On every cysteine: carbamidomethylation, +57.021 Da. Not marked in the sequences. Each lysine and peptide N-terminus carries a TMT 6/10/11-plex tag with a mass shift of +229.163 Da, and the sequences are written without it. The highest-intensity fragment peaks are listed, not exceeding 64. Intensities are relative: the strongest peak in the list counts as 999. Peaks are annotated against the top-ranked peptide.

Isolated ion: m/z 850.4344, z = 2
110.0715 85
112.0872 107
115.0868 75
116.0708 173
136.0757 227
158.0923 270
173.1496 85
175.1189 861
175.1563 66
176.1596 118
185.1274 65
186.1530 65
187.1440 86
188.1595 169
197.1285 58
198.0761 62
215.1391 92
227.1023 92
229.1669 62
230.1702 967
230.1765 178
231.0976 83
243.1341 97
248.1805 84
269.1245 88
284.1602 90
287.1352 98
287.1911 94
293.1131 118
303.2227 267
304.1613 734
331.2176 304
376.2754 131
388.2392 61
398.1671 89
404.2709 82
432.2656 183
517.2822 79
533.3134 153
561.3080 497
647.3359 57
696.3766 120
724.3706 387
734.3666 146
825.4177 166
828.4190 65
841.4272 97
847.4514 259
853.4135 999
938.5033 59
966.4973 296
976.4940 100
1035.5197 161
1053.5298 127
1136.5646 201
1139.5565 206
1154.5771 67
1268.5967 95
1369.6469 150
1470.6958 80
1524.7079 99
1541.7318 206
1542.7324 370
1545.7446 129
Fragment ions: 853.4135: b5, 230.1702: tag ion, 175.1189: y1, 304.1613: y2, 561.3080: b3, 724.3706: b4, 331.2176: b1, 966.4973: b6, 158.0923: y1-17, 303.2227: a1, 847.4514: y7, 136.0757: immonium Y, 1139.5565: y9, 1136.5646: b8-18, 432.2656: b2, 825.4177: a5, 1035.5197: b7-18, 533.3134: a3, 1369.6469: y11, 734.3666: y6, 1053.5298: b7, 696.3766: a4, 293.1131: internal EY, 112.0872: immonium R-17, 976.4940: y8, 287.1352: y2-17, 243.1341: internal Q(+0.98)L, 841.4272: precursor-18^2, 1268.5967: y10, 215.1391: internal TL, 187.1440: internal TL-28, 231.0976: internal TE, 404.2709: a2, 1154.5771: b8, 938.5033: a6, 197.1285: internal TL-18, 647.3359: y5
Candidate peptides:
1) TTEYQ(+0.98)LSTLEER: almost certain, 99%
Modifications: deamidation on Q5; Formula: C70[13C]4H119N16[15N]O28; Theoretical neutral mass: 1698.8515 Da; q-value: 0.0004; Protein: Keratin, type I cytoskeletal 20 (KRT20, P35900); Neutral mass: 1698.854 Da; Order not shown by the fragments: L9-E10

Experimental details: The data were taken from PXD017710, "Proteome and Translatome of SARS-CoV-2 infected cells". The sample material stems from Homo sapiens. The sample: run type: fraction series; material: cells; fraction: 1. The protease used was trypsin. Fragment spectra were generated by HCD and measured on Q Exactive HF.